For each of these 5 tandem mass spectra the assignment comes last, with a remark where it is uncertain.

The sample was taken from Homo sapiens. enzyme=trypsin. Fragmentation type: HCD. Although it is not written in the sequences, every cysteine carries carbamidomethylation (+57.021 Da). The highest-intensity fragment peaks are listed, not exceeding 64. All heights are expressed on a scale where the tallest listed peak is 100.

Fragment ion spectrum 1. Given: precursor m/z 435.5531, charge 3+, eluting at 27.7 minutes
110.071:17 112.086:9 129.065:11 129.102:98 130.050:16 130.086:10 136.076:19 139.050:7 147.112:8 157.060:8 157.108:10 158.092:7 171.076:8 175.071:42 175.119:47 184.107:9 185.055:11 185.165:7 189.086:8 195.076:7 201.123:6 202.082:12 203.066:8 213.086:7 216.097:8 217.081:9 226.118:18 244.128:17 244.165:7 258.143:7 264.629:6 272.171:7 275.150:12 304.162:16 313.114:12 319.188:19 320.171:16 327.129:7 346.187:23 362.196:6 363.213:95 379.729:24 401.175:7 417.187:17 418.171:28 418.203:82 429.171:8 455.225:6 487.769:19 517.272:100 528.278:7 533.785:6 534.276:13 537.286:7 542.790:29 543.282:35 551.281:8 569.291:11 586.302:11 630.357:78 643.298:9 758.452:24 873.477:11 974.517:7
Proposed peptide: N(+0.98)SQTDKLVNER
Chance of being right: 80%
Other candidates: NSQ(+0.98)TDKLVNER - 15%
Neutral mass: 1303.637 Da
Peak identities under the best match:
Imm-R-NH3	112.086
y1-H2O	157.108
y1-NH3	158.092
a2	175.071
y1	175.119
b2-H2O	185.055
int(TD-CO)	189.086
b2	203.066
int(SQ)	216.097
int(TD)	217.081
int(DK)	244.128
y2	304.162
b3-H2O	313.114
y6++	379.729
y3-NH3	401.175
y3	418.203
y8++	487.769
y4	517.272
y9-H2O++	542.790
y9-NH3++	543.282
y10-H2O++	586.302
y5	630.357
y6	758.452
y7	873.477
y8	974.517

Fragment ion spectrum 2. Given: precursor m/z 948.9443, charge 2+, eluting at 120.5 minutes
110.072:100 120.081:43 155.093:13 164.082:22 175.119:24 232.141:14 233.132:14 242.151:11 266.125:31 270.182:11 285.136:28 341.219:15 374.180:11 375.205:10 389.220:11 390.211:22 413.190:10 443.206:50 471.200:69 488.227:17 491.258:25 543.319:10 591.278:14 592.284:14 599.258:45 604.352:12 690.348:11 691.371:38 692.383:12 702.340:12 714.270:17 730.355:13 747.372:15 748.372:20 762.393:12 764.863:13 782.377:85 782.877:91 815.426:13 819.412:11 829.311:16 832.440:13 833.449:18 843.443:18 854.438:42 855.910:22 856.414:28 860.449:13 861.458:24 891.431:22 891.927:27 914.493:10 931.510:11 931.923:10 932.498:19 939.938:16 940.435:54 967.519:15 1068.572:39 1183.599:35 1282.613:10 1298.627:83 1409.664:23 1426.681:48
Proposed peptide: N(+0.98)AFHENDTIYSLTSAGR
Chance of being right: 95%
PTMs: deamidation on N1; Formula: C81H121N23O30; Theoretical neutral mass: 1895.8650 Da; Bonds covered: 13 of 16; Neutral mass: 1895.874 Da
Peak identities:
Imm-H	110.072
Imm-F	120.081
y1	175.119
y2	232.141
int(FH)	285.136
y4	390.211
a4	443.206
b4	471.200
y5	491.258
y7	691.371
y14++	782.377
y14++ iso1	782.877
b7	829.311
y8	854.438
y15++	855.910
y15++ iso1	856.414
y16++	891.431
y16++ iso1	891.927
precursor-H2O++	939.938
precursor-NH3++	940.435
y9	967.519
y10	1068.572
y11	1183.599
y13-NH3	1409.664
y13	1426.681

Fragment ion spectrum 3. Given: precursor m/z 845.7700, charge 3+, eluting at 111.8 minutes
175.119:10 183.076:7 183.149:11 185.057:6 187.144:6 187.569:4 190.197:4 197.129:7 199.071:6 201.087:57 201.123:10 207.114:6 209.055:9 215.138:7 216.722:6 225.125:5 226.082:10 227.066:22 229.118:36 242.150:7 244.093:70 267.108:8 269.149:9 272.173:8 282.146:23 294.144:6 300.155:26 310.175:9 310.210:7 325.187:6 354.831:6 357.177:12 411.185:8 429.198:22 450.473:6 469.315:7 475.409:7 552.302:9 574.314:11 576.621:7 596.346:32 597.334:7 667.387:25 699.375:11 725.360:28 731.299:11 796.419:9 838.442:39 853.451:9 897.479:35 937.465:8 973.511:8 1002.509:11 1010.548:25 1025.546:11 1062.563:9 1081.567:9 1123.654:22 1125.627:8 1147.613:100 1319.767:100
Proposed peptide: DQLQTFSEEHPVLLTEAPLNPR with an M+1 precursor
Chance of being right: 90%
PTMs: none; Formula: C112H176N30O37; Theoretical neutral mass: 2533.2813 Da; Bonds covered: 12 of 21; Neutral mass: 2534.288 Da (M+1 peak)
Peak identities:
y1	175.119
b2-H2O	226.082
b2-NH3	227.066
b2	244.093
y2	272.173
int(PVL)	310.210
int(PLN)	325.187
b3	357.177
y5	596.346
y6	667.387
y7	796.419
y8	897.479
y9	1010.548
y18++	1025.546
y10	1123.654
y12	1319.767

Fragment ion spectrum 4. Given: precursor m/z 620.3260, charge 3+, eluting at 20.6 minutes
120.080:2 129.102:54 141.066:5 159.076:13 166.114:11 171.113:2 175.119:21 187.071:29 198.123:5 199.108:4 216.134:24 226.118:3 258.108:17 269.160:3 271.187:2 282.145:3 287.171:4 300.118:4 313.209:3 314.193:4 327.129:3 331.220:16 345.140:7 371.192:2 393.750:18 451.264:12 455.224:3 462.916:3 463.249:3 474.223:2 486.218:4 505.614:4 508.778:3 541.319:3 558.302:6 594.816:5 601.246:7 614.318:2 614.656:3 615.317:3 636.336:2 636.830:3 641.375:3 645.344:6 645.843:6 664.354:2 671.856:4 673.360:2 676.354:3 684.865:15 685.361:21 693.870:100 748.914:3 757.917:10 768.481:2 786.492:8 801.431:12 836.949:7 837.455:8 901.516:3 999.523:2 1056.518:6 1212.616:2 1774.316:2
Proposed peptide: GEASKPTTADN(+0.98)KVIDRR
Chance of being right: 99%
PTMs: deamidation on N11; Formula: C76H131N25O29; Theoretical neutral mass: 1857.9545 Da; Bonds covered: 11 of 16; Neutral mass: 1857.956 Da
Peak identities:
a2	159.076
y2++	166.114
int(PT-CO)	171.113
y1	175.119
b2	187.071
int(SK-H2O)	198.123
int(PT)	199.108
int(SK)	216.134
b3	258.108
int(ASK-H2O)	269.160
int(ASK)	287.171
y2-H2O	313.209
y2-NH3	314.193
b4-H2O	327.129
y2	331.220
b4	345.140
int(PTTA)	371.192
y6++	393.750
y7++	451.264
b5-H2O	455.224
int(PTTAD)	486.218
y8++	508.778
y4-H2O	541.319
y15+++	558.302
y10++	594.816
int(PTTADN(+0.98))	601.246
precursor-H2O+++	614.318
precursor-H2O+++ iso1	614.656
y11-H2O++	636.336
y11-NH3++	636.830
y5-NH3	641.375
y11++	645.344
y11++ iso1	645.843
y12-H2O++	684.865
y12-NH3++	685.361
y12++	693.870
y13-H2O++	748.914
y13++	757.917
y6-H2O	768.481
y6	786.492
y14++	801.431
y15++	836.949
y15++ iso1	837.455
y7	901.516
y8-NH3	999.523

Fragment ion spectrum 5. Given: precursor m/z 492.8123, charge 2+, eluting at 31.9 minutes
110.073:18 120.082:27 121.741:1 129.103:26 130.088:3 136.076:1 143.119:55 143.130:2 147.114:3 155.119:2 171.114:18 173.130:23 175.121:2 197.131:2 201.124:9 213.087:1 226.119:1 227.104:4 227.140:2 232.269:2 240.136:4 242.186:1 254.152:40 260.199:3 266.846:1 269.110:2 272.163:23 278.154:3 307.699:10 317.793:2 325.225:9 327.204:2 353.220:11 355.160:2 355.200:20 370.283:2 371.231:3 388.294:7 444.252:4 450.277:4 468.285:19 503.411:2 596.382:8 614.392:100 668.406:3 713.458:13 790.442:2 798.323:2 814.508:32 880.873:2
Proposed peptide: GITVPEKLK
Chance of being right: 99%
PTMs: none; Formula: C45H81N11O13; Theoretical neutral mass: 983.6015 Da; Bonds covered: 7 of 8; Neutral mass: 983.610 Da
Peak identities:
y1-H2O	129.103
y1-NH3	130.088
a2	143.119
y1	147.114
b2	171.114
int(TV-CO)	173.130
int(VP)	197.131
int(TV)	201.124
int(PE)	227.104
y2-H2O	242.186
b3-H2O	254.152
y2	260.199
b3	272.163
y5++	307.699
b4-H2O	353.220
int(PEK)	355.200
y3-H2O	370.283
b4	371.231
y3	388.294
b5-H2O	450.277
b5	468.285
y5-H2O	596.382
y5	614.392
y6	713.458
y7	814.508